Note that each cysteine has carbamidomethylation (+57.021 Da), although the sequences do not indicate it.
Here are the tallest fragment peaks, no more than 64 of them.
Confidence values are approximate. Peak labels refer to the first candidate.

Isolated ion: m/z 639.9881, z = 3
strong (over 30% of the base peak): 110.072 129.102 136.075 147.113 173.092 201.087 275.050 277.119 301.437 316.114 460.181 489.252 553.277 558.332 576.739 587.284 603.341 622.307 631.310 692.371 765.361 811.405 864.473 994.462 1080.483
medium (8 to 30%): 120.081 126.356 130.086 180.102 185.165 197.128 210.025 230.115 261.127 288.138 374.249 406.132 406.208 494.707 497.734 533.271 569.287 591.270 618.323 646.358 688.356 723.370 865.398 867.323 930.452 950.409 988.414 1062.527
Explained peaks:
imm H	110.072
y1-H2O	129.102
y1-NH3	130.086
y1	147.113
b2-CH4SO	197.128
internal GTA	230.115
b2	261.127
internal EDA	316.114
y3	374.249
b7 2+	406.208
y9 2+	497.734
b10-NH3 2+	533.271
y5	618.323
y13-NH3 2+	688.356
y6	765.361
b7	811.405
y9	994.462
Suggested sequence: LM(ox)HQTALLGTAM(ox)EDARK
Confidence in the match: 0.90
Modifications: oxidation on M2 and oxidation on M12
Chemical formula: C79H136N24O27S2
Calculated mass: 1916.9448 Da
Precursor mass error: -1.2 ppm
Source protein: thioredoxin-disulfide reductase (NADPH) (txnrd3, A0A8M1PCD1)
Species: Danio rerio
Neutral mass: 1916.942 Da
Stretches of unproven order: L1-M2, H3-L7, G9-A11, E13-D14, A15-R16

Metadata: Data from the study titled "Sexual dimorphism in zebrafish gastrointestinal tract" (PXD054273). Species sampled: Danio rerio. The sample: material: gastrointestinal tract. Protease for the digest: trypsin. Which instrument and fragmentation? Q Exactive HF and HCD.